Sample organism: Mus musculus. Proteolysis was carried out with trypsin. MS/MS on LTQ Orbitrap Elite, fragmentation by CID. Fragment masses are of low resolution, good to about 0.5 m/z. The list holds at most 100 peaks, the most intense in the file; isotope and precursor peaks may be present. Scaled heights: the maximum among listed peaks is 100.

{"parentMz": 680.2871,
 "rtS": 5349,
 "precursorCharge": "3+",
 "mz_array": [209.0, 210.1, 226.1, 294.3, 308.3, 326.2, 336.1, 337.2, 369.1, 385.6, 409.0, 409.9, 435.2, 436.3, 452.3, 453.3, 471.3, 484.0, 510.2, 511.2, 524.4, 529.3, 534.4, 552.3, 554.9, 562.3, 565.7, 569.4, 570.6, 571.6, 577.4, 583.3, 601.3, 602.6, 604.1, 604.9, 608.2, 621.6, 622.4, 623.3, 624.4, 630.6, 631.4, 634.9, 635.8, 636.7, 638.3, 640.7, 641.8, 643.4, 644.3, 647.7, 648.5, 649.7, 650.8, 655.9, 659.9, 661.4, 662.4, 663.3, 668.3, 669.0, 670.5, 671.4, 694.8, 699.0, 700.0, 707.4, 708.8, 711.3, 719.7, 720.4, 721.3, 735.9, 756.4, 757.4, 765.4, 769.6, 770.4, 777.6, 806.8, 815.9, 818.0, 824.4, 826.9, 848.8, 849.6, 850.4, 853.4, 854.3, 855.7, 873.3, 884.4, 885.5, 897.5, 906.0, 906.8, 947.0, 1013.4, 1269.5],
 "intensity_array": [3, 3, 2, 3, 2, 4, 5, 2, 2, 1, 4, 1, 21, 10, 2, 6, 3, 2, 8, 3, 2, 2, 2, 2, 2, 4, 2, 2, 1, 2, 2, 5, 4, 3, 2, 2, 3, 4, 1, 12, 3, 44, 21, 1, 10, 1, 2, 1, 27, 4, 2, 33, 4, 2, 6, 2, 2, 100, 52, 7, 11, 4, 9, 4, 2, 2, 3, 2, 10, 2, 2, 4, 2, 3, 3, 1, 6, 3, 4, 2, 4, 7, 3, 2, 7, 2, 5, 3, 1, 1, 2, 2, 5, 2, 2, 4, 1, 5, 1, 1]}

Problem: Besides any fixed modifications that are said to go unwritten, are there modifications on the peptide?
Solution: Affirmative: phosphorylation on S7.

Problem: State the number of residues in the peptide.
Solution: It contains 17 residues.

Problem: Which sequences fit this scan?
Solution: EVSADVS(+79.97)EEENFLTDFK
Certainty: 98%
Other possibilities: none in contention

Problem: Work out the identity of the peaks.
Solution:
- 294.3: y2
- 510.2: y4
- 623.3: y5
- 770.4: y6
- 884.4: y7
- 769.6: y12²⁺
- 826.9: y13²⁺
- 906.0: y15²⁺
- 601.3: b6
- 708.8: b12²⁺
- 765.4: b13²⁺
- 815.9: b14²⁺
- 583.3: b6-H2O
- 670.5: b7-H3PO4 or y11-H3PO4²⁺
- 647.7: p-H3PO4³⁺
- 511.2: y4 M+1
- 624.4: y5 M+1
- 885.5: y7 M+1